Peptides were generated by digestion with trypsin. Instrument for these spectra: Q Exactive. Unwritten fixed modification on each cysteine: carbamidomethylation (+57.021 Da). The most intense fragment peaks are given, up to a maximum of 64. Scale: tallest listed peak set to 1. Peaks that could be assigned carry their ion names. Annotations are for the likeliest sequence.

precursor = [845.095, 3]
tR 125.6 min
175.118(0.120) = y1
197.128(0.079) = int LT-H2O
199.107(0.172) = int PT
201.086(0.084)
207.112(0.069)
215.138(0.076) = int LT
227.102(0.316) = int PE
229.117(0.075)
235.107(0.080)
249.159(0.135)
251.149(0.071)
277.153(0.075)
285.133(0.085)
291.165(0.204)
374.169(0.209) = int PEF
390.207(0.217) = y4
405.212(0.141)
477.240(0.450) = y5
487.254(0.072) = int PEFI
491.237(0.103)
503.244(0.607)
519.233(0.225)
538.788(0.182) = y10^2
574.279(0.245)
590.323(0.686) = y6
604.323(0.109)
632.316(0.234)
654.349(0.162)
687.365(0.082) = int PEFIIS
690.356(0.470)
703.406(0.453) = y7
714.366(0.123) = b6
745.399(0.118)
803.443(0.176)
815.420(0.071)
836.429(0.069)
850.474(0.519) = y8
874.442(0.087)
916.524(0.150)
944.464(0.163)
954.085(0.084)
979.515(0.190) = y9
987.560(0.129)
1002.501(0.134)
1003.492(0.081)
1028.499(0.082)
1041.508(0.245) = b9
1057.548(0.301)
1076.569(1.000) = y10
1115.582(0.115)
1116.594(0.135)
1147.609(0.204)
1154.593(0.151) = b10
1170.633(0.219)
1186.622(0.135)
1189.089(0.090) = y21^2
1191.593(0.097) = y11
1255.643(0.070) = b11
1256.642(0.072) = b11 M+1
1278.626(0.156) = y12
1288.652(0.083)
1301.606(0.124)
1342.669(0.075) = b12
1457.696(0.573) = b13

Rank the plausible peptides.
* GVSWQRPTELTSDPEFIISGASR, 99%

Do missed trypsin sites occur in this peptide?
No, none.

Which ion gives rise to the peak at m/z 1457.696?
The m/z 1457.696 peak is b13, meaning the first 13 residues (GVSWQRPTELTSD), charge 1+.

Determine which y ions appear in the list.
y1, y4, y5, y6, y7, y8, y9, y10, y11, y12 and y21.